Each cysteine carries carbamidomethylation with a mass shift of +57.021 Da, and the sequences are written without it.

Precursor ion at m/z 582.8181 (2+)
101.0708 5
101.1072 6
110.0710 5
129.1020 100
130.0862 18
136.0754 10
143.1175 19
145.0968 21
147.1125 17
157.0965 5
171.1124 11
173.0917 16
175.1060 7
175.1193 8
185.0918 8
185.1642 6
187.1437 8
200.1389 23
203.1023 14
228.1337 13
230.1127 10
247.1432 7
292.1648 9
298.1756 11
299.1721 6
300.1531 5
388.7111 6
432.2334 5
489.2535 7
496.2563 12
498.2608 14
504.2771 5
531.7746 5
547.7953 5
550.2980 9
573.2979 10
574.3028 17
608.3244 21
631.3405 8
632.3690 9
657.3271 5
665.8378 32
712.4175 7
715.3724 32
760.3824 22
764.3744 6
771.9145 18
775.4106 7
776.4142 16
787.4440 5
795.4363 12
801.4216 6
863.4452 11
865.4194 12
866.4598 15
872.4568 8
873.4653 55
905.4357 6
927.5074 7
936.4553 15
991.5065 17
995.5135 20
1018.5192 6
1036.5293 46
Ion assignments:
y1 +K: 147.1125
y6: 631.3405
y7 +E: 760.3824
y8 +I: 873.4653
y9 +Y: 1036.5293
b2 +KY: 292.1648
b8: 905.4357
b9 +L: 1018.5192
y1-H2O: 129.1020
y1-NH3: 130.0862
a1: 101.1072
p-NH3^2: 574.3028
Y immonium: 136.0754
Candidate peptides:
- KYIEENAGLK (confidence 0.99)
Modified residues: none | Elemental formula: C52H85N13O17 | Theoretical neutral mass: 1163.6186 Da | Mass error: +2.6 ppm | Backbone bonds with an ion: 6 of 9 | Precursor neutral mass: 1163.622 Da
Likely co-fragmented peptide: AVEAYKESLR, charge 2, m/z 583.31; its peaks: b2 171.1124, y1 175.1193, b3 300.1531, y4 504.2771, y5 632.3690, y6 795.4363, b9 991.5065, y8 995.5135

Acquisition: Cleavage enzyme: trypsin. Precursors were fragmented using HCD; instrument: Orbitrap Exploris 480.